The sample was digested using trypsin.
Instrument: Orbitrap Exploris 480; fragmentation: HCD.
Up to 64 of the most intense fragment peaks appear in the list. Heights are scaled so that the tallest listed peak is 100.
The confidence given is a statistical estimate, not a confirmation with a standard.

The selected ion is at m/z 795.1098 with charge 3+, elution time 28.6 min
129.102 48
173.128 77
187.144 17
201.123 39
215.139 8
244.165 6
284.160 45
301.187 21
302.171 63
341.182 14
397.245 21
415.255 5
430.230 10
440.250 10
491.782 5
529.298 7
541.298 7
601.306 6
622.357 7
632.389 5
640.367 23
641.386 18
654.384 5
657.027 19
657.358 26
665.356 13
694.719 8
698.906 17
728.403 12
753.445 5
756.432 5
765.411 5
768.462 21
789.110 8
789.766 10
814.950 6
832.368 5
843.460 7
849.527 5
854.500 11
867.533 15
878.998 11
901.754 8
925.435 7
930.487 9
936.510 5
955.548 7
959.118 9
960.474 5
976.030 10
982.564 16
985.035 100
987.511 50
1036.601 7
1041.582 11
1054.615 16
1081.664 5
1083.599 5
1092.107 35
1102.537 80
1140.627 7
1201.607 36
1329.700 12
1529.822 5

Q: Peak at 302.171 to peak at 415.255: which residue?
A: Difference 113.084, in line with leucine or isoleucine (L/I) (residue mass 113.084).

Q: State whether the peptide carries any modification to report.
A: Yes, the peptide has deamidation on N13.

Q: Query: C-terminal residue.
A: Lysine (K)

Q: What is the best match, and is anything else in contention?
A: SITLPDKVTVKVN(+0.98)GSSVQVEGPK
Match confidence: very strong, 99%

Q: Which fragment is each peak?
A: 129.102 [y1-H2O], 173.128 [a2], 187.144 [int(IT-CO)], 201.123 [b2], 215.139 [int(IT)], 244.165 [y2], 284.160 [b3-H2O], 301.187 [y3], 302.171 [b3], 341.182 [int(PDK)], 397.245 [b4-H2O], 415.255 [b4], 430.230 [y4], 440.250 [int(PDKV)], 529.298 [y5], 541.298 [int(PDKVT)], 601.306 [y12²⁺], 632.389 [b12-H2O²⁺], 640.367 [int(PDKVTV)], 641.386 [b12²⁺], 657.358 [y6], 665.356 [y13²⁺], 694.719 [y20³⁺], 698.906 [b13²⁺], 728.403 [y21³⁺], 756.432 [y7], 765.411 [y15²⁺], 789.110 [prec-H2O³⁺], 814.950 [y16²⁺], 843.460 [y8], 854.500 [b8], 878.998 [y17²⁺], 930.487 [y9], 936.510 [y18²⁺], 955.548 [b9], 976.030 [y19-H2O²⁺], 985.035 [y19²⁺], 987.511 [y10], 1036.601 [b10-H2O], 1041.582 [y20²⁺], 1054.615 [b10], 1092.107 [y21²⁺], 1102.537 [y11], 1201.607 [y12], 1329.700 [y13], 1529.822 [y15]